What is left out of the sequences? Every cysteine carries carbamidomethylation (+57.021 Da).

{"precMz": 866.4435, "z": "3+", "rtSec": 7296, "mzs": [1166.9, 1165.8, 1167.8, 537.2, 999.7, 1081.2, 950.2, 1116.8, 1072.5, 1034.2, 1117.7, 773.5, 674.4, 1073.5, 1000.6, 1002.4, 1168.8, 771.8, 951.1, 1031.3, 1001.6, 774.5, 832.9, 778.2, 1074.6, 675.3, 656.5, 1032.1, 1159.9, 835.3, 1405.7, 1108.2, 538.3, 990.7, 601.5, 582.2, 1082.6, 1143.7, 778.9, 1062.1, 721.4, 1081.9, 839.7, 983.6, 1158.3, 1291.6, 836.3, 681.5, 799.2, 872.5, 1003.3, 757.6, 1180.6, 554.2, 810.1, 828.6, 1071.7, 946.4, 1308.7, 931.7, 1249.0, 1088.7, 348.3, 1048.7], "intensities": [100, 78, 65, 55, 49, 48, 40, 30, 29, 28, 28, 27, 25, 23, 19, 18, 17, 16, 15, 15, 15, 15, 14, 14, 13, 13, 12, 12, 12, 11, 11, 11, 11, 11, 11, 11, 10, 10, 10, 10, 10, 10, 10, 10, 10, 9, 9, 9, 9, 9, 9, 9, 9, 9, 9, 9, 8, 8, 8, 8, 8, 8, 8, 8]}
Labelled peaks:
348.3: b3-H2O+
537.2: y5+
538.3: y5+ 13C
582.2: b5-H2O+
674.4: y6+
675.3: y6+ 13C
721.4: y19+++
773.5: y7+
774.5: y7+ 13C
799.2: b14++
872.5: y8+
950.2: y17++
990.7: y18-H2O++
999.7: y18++
1001.6: y9+
1031.3: b18++
1072.5: y10+
1073.5: y10+ 13C
1081.2: y19++
1108.2: b20++
1116.8: y20++
1143.7: y11+
1158.3: y21-H2O++
1165.8: b21++
1166.9: y21++
1249.0: y22++
1405.7: y13+
Possible identities:
1. TYTAYVDLEK[+8.0142]DFAAEVVHPGDLK[+8.0142] - 99%
PTMs: a heavy SILAC label on K10 and a heavy SILAC label on K23
Formula: C106[13C]12H177N23[15N]4O38
Precursor error: +2.1 ppm
Backbone bonds with an ion: 16 of 22
Protein's organism: Homo sapiens
Order taken from the database: D7-K10, D11-F12, P19-G20, L22-K23

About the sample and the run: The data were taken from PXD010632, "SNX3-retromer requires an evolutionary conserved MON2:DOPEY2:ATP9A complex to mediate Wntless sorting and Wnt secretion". The sample was prepared from Homo sapiens. Sample conditions: strain: RPE-1; material: cell lysate; extract: GFP nanotrap immunoprecipitation; silac channels: GFP (light), GFP-SNX3 (medium), GFP-SNX12 (heavy). The peptides come from proteins digested with trypsin. The peptide ions were fragmented by CID; the mass spectrometer was LTQ Orbitrap Velos. Fragment masses are of low resolution, good to about 0.5 m/z.